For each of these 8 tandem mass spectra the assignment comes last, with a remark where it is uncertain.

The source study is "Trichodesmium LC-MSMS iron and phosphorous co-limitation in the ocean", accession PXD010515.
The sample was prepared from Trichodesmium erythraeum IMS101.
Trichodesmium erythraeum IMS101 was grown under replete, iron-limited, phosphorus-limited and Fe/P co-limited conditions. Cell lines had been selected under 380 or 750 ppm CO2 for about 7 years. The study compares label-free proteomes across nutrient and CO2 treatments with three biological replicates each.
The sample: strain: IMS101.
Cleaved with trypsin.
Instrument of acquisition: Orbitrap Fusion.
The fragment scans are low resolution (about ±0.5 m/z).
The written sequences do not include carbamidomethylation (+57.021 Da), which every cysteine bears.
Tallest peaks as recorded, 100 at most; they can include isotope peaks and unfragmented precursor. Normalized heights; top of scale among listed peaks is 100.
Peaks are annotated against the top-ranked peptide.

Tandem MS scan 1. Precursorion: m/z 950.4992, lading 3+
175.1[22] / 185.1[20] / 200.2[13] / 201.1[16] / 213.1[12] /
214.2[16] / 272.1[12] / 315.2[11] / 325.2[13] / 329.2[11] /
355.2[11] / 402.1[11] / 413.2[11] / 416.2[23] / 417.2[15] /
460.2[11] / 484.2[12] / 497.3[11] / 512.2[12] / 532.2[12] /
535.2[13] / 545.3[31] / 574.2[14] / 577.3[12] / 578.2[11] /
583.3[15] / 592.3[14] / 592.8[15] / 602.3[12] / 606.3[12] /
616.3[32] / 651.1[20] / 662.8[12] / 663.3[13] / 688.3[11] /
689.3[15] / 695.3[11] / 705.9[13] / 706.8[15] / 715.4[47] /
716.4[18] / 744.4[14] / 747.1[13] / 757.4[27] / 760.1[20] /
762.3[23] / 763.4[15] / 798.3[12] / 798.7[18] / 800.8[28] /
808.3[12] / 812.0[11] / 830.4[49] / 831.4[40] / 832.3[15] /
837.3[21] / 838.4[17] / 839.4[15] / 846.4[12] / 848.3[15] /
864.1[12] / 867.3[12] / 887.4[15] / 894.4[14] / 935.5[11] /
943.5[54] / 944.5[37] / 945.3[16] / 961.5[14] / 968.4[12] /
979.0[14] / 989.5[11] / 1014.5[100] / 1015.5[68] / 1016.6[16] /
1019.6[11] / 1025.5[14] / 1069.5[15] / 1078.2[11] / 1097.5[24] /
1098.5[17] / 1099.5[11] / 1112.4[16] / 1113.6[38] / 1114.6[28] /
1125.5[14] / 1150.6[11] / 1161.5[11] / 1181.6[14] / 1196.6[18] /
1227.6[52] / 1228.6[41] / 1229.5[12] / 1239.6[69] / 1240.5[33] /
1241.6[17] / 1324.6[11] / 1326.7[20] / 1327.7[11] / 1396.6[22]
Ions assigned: 175.1 (y1 +R) | 416.2 (y3 +QI) | 545.3 (y4 +E) | 616.3 (y5 +A) | 715.4 (y6 +V) | 830.4 (y7 +D) | 943.5 (y8 +I) | 1014.5 (y9 +A) | 1113.6 (y10 +V) | 1227.6 (y11 +N) | 1326.7 (y12 +V) | 1078.2 (y21++) | 213.1 (b2 +IV) | 695.3 (b6) | 512.2 (b10++) | 1324.6 (b13 +TAE) | 662.8 (b13++) | 762.3 (b15++ +AQ) | 812.0 (b16++ +V) | 185.1 (a2) | 716.4 (y6 M+1) | 944.5 (y8 M+1) | 1015.5 (y9 M+1) | 1114.6 (y10 M+1) | 1228.6 (y11 M+1) | 1327.7 (y12 M+1)
Suggested sequence: IVM[Oxidation]TPHLGASTAEAQVNVAIDVAEQIR [almost certain, 99%]
Matched intensity: 41%
Bond coverage: 15 of 26
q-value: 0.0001
From protein: D-3-phosphoglycerate dehydrogenase (Tery_4196, Q10X24)
Observed mass: 2848.476 Da

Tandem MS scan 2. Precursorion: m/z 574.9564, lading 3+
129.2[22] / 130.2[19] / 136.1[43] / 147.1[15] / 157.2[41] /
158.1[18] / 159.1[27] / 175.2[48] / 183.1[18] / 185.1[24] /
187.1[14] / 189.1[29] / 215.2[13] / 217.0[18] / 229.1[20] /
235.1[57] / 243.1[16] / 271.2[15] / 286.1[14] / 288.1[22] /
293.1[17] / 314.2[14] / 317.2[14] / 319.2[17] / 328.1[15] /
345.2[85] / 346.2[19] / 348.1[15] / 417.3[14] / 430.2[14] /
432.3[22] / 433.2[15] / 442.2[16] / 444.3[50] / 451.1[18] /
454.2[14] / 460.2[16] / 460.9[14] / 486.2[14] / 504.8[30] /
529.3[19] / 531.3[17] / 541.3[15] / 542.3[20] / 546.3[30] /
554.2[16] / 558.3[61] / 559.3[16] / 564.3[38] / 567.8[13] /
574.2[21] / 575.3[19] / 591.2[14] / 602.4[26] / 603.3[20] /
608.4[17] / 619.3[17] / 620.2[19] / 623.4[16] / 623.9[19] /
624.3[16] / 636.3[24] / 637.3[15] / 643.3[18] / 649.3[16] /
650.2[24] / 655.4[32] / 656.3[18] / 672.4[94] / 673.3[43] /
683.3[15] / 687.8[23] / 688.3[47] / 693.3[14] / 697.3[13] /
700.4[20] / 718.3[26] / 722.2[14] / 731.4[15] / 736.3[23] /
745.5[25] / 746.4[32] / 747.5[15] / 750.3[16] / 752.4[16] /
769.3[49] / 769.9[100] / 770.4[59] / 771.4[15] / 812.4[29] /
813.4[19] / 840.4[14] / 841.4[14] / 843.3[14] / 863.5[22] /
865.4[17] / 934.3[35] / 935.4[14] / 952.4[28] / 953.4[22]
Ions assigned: 175.2 (y1 +R) | 288.1 (y2 +L) | 345.2 (y3 +G) | 444.3 (y4 +V) | 558.3 (y5 +N) | 672.4 (y6 +N) | 217.0 (b2 +SE) | 314.2 (b3 +P) | 451.1 (b4 +H) | 564.3 (b5 +L) | 750.3 (b6 +W) | 865.4 (b7 +D) | 952.4 (b8 +S) | 718.3 (b13++) | 157.2 (y1-H2O) | 271.2 (y2-NH3) | 541.3 (y5-NH3) | 655.4 (y6-NH3) | 286.1 (a3) | 159.1 (imm(W)) | 559.3 (y5 M+1) | 673.3 (y6 M+1)
Suggested sequence: SEPHLWDSVNNVGLR [almost certain, 99%]
Matched intensity: 30%
Bond coverage: 13 of 14
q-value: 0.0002
From protein: Short-chain dehydrogenase/reductase SDR (Tery_2630, Q111J9)
Observed mass: 1721.847 Da

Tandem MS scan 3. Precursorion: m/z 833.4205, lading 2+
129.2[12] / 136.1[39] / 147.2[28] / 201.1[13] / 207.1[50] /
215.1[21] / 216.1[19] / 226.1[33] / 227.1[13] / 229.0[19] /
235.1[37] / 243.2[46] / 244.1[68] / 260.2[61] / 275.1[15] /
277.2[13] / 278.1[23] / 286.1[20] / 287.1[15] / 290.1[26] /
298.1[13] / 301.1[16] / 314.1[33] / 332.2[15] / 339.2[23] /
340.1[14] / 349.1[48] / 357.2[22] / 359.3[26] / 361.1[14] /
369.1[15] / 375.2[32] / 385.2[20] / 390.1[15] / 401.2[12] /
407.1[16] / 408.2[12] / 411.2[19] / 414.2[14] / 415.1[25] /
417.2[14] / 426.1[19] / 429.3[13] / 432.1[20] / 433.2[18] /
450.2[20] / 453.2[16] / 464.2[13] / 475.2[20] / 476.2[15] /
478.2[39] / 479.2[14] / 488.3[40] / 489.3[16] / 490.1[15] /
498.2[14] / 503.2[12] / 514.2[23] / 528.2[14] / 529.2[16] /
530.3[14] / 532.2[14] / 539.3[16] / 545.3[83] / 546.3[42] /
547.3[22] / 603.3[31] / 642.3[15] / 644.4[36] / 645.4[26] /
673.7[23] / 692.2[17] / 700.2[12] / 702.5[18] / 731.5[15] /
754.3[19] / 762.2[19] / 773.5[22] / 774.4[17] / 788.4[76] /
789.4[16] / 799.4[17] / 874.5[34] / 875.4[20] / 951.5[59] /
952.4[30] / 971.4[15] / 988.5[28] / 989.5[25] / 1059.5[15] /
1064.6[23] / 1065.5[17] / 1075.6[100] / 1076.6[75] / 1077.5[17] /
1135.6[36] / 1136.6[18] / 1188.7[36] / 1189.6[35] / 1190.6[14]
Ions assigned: 147.2 (y1 +K) | 260.2 (y2 +L) | 359.3 (y3 +V) | 488.3 (y4 +E) | 545.3 (y5 +G) | 644.4 (y6 +V) | 773.5 (y7 +E) | 874.5 (y8 +T) | 988.5 (y9 +N) | 1075.6 (y10 +S) | 1188.7 (y11 +L) | 235.1 (b2 +AY) | 349.1 (b3 +N) | 478.2 (b4 +E) | 332.2 (b3-NH3) | 207.1 (a2) | 450.2 (a4) | 136.1 (imm(Y)) | 479.2 (b4 M+1) | 489.3 (y4 M+1) | 1076.6 (y10 M+1)
Suggested sequence: AYNELSNTEVGEVLK [almost certain, 99%]
Matched intensity: 34%
Bond coverage: 13 of 14
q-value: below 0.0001
From protein: Peptidase M48, Ste24p (Tery_1907, Q114B2)
Observed mass: 1664.826 Da

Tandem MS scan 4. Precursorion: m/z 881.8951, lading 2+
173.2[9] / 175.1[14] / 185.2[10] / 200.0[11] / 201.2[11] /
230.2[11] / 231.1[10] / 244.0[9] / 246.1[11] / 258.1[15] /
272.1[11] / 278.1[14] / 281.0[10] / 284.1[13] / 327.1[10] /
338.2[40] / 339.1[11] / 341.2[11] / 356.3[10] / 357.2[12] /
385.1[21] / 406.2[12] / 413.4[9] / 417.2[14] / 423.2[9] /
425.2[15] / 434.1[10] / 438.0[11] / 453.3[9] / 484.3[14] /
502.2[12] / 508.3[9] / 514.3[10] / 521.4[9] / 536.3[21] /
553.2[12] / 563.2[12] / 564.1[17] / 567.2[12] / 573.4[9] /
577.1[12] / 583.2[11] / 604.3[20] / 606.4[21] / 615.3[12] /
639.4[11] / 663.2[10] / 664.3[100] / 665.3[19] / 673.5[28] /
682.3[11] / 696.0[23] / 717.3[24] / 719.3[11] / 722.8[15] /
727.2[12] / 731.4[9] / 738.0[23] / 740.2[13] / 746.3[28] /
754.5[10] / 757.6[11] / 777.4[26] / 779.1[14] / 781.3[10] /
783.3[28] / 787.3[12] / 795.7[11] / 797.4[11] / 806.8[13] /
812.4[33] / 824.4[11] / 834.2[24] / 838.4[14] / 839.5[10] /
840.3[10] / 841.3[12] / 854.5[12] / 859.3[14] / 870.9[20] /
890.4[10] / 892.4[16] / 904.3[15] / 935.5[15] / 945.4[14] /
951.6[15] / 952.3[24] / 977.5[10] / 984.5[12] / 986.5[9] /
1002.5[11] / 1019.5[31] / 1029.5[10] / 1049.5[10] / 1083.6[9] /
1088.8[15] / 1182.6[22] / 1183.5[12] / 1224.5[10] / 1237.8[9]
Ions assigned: 175.1 (y1 +R) | 338.2 (y2 +Y) | 567.2 (y5 +GGD) | 664.3 (y6 +P) | 777.4 (y7 +I) | 1019.5 (y9 +NQ) | 1182.6 (y10 +Y) | 434.1 (b4) | 1002.5 (y9-NH3) | 417.2 (b4-NH3) | 563.2 (b5-H2O) | 564.1 (b5-NH3) | 727.2 (b6-NH3) | 840.3 (b7-H2O) | 841.3 (b7-NH3) | 406.2 (a4) | 553.2 (a5) | 453.3 (y3 or y8++) | 665.3 (y6 M+1) | 1183.5 (y10 M+1)
Suggested sequence: FGDNFYNQIPGGDYR [almost certain, 99%]
Matched intensity: 27%
Bond coverage: 8 of 14
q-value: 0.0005
Observed mass: 1761.776 Da

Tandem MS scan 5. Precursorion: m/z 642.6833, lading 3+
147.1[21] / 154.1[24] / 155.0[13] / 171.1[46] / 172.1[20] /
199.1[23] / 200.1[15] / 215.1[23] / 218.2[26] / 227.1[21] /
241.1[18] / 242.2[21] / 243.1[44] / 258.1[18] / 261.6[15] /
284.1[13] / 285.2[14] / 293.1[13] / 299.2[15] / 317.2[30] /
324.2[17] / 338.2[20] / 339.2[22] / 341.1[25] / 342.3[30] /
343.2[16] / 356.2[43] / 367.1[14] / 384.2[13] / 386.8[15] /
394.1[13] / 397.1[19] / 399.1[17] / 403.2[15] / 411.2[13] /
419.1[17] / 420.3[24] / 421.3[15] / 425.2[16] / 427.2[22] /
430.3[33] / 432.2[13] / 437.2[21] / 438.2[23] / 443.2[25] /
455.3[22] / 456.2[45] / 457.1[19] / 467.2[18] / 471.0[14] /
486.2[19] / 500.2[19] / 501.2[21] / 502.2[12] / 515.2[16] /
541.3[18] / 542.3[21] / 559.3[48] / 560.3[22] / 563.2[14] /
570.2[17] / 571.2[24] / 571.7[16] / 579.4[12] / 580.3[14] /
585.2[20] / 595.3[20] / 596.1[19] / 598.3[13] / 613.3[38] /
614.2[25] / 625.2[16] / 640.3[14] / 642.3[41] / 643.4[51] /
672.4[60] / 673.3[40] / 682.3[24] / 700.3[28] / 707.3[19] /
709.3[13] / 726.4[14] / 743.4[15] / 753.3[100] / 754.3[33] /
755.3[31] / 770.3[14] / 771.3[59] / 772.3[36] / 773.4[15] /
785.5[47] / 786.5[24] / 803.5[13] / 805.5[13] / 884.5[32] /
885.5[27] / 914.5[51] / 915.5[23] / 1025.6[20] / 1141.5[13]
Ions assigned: 147.1 (y1 +K) | 218.2 (y2 +A) | 317.2 (y3 +V) | 430.3 (y4 +I) | 559.3 (y5 +E) | 672.4 (y6 +I) | 785.5 (y7 +L) | 914.5 (y8 +E) | 399.1 (b3 +M[Oxidation]NH) | 500.2 (b4 +T) | 613.3 (b5 +L) | 700.3 (b6 +S) | 771.3 (b7 +A) | 884.5 (b8 +L) | 1141.5 (b10 +QE) | 571.2 (b10++) | 805.5 (b14++) | 299.2 (y3-H2O) | 541.3 (y5-H2O) | 542.3 (y5-NH3) | 595.3 (b5-H2O) | 682.3 (b6-H2O) | 753.3 (b7-H2O) | 585.2 (a5) | 560.3 (y5 M+1) | 754.3 (b7-H2O M+1) | 772.3 (b7 M+1) | 786.5 (y7 M+1) | 915.5 (y8 M+1)
Suggested sequence: M[Oxidation]NHTLSALQELIEIVAK [almost certain, 99%]
Matched intensity: 39%
Bond coverage: 14 of 16
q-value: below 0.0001
From protein: MazG family protein (Tery_5034, Q10UX8)
Observed mass: 1925.028 Da

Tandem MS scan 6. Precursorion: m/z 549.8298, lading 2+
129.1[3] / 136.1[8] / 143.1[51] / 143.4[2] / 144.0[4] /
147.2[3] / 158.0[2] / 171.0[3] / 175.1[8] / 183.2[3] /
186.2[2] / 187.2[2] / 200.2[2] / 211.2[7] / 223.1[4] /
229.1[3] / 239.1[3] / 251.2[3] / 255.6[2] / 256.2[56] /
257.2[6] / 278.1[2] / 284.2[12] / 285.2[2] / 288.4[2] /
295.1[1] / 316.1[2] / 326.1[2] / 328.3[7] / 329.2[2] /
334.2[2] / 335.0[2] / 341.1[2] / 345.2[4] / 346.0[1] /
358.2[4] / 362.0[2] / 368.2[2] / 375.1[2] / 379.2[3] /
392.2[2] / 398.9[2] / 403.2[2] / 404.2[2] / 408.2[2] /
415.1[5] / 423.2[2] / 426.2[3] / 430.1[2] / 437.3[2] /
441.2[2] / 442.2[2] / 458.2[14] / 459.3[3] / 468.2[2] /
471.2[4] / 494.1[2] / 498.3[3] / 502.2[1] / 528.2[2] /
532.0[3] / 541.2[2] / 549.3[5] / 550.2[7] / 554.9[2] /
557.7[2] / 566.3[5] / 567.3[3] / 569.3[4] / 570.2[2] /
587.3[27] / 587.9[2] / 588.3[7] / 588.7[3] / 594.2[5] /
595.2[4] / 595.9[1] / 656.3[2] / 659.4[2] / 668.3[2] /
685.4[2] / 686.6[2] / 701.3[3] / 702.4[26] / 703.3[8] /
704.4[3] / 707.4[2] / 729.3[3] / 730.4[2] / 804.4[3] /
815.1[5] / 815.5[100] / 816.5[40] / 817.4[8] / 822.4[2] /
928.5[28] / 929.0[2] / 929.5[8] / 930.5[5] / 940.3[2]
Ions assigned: -
Suggested sequence: none found
Observed mass: 1097.645 Da

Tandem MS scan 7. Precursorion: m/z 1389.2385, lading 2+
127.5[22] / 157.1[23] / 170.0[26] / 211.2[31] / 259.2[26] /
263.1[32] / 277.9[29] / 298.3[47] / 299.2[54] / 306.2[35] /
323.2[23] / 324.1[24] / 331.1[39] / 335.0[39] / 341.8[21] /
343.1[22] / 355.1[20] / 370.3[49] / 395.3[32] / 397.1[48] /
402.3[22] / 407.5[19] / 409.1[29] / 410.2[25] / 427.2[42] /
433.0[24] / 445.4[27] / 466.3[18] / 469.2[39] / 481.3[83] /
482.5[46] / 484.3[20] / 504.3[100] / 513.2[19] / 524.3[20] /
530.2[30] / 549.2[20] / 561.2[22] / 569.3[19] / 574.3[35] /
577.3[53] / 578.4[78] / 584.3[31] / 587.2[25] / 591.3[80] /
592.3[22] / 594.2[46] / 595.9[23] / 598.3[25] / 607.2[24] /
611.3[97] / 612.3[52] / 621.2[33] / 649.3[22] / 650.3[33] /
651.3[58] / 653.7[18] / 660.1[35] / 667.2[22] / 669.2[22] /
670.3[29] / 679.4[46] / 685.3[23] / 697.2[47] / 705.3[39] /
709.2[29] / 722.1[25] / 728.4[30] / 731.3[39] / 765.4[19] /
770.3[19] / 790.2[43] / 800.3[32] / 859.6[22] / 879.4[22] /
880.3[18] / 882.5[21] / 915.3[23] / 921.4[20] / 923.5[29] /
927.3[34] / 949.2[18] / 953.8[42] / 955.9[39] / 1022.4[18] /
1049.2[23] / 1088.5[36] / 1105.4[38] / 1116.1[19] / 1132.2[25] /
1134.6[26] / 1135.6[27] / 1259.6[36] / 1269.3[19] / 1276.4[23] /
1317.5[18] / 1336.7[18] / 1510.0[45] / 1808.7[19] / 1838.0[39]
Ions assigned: 504.3 (y4) | 591.3 (y5 +S) | 299.2 (b3 +IAN) | 370.3 (b4 +A) | 611.3 (b6 +QL) | 481.3 (b5-NH3) | 594.2 (b6-NH3) | 923.5 (b9-H2O) | 157.1 (a2) | 592.3 (y5 M+1)
Suggested sequence: IANAQLIGCPGCYVTASLLALSPLFK [highly likely, 90%]
Matched intensity: 18%
Bond coverage: 5 of 25
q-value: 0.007
From protein: N-acetyl-gamma-glutamyl-phosphate reductase (argC, Q110V5)
Observed mass: 2776.462 Da

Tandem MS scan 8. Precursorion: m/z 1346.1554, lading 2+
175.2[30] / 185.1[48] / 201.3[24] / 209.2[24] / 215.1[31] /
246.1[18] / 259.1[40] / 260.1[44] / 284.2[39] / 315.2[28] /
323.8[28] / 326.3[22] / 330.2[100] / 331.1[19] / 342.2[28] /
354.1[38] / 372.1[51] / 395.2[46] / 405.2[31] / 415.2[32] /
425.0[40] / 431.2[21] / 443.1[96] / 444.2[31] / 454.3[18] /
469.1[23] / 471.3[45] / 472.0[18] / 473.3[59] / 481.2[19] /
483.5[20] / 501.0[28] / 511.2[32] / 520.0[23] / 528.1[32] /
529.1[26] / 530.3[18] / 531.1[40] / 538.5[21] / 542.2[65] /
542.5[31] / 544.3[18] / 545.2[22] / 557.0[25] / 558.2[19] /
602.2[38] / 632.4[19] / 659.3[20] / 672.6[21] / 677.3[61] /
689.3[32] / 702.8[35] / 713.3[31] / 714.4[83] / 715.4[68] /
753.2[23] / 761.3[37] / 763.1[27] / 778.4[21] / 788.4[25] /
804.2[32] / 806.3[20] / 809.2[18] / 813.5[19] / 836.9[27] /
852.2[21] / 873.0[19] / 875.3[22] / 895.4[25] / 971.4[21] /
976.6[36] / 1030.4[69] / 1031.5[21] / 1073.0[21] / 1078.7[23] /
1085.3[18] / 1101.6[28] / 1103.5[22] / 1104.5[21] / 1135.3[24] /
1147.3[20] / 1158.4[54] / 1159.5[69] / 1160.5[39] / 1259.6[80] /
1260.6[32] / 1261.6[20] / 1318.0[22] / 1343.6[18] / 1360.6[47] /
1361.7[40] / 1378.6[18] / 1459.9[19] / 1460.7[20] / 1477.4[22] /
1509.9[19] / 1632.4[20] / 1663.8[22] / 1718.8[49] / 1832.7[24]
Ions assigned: 175.2 (y1 +R) | 246.1 (y2 +A) | 473.3 (y4 +QV) | 714.4 (y6 +LQ) | 1030.4 (y9 +SND) | 1101.6 (y10 +A) | 1158.4 (y11 +G) | 1259.6 (y12 +T) | 1360.6 (y13 +T) | 185.1 (b2 +LA) | 443.1 (b4 +EE) | 1103.5 (b10) | 1343.6 (y13-NH3) | 415.2 (a4) | 444.2 (b4 M+1) | 1031.5 (y9 M+1) | 1260.6 (y12 M+1) | 1361.7 (y13 M+1)
Suggested sequence: LAEEIVFGDEEVTTGASNDLQQVAR [almost certain, 99%]
Matched intensity: 25%
Bond coverage: 12 of 24
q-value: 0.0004
From protein: ATP-dependent zinc metalloprotease FtsH (ftsH, Q10Y67)
Observed mass: 2690.296 Da